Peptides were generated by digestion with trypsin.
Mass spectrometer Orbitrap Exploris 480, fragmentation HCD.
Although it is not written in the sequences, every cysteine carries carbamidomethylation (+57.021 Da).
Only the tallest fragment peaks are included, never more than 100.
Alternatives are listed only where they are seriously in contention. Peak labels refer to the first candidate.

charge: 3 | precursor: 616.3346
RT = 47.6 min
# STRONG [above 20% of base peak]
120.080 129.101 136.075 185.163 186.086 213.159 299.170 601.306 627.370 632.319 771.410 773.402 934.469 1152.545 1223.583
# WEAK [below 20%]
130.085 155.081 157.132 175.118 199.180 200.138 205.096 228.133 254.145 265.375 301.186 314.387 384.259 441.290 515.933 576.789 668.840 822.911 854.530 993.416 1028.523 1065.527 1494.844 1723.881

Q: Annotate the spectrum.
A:
301.186  y3
601.306  y5
771.410  y7
934.469  y8
1065.527  y9
1152.545  y10
1223.583  y11
668.840  y12²⁺
213.159  b2
129.101  y1-H2O
130.085  y1-NH3
185.163  a2
155.081  internal GP
186.086  internal AN
200.138  internal NI-CO
228.133  internal NI
299.170  internal LAN
136.075  immonium Y

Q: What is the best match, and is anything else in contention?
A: {"VLLANIASMYAVYHGPK": "confident"}

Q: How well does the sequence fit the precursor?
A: Computed m/z 616.3343, giving +0.5 ppm error.

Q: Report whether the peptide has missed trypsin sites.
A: None present.

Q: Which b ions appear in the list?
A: b2.

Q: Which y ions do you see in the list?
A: y3, y5, y7, y8, y9, y10, y11 and y12.